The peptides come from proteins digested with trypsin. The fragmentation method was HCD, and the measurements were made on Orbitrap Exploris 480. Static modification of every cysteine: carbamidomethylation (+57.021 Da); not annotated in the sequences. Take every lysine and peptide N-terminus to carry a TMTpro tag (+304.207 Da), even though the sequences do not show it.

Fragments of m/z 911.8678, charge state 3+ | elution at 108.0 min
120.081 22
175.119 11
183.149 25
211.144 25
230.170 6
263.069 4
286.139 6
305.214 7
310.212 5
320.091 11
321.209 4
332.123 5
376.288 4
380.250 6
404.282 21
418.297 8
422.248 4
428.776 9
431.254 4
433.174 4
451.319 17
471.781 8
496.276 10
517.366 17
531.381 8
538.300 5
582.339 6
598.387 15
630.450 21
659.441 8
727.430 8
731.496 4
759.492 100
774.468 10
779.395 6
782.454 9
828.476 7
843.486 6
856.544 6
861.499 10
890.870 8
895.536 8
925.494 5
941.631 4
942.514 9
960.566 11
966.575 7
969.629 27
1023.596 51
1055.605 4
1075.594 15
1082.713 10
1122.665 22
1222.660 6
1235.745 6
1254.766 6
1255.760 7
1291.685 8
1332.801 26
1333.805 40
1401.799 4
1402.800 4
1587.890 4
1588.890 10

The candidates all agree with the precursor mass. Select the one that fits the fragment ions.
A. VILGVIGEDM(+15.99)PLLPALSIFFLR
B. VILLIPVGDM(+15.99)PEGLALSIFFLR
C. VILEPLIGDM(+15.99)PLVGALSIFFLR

C.

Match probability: 99%
Ions assigned: 175.119 = y1 | 582.339 = y4 | 782.454 = y6 | 895.536 = y7 | 966.575 = y8 | 1023.596 = y9 | 1122.665 = y10 | 1235.745 = y11 | 1332.801 = y12 | 404.282 = b1 | 517.366 = b2 | 630.450 = b3 | 759.492 = b4 | 856.544 = b5 | 969.629 = b6 | 1082.713 = b7 | 1254.766 = b9 | 1401.799 = b10 | 1587.890 = y15-CH4SO | 376.288 = a1 | 731.496 = a4 | 941.631 = a6 | 183.149 = int(PL-CO) | 211.144 = int(PL) | 263.069 = int(DM(+15.99)) | 286.139 = int(IGD) | 310.212 = int(PLV) | 320.091 = int(GDM(+15.99)) | 433.174 = int(IGDM(+15.99)) | 496.276 = int(PLIGD) | 120.081 = F immonium | 305.214 = cleaved tag | 1255.760 = b9 isotope | 1333.805 = y12 isotope | 1402.800 = b10 isotope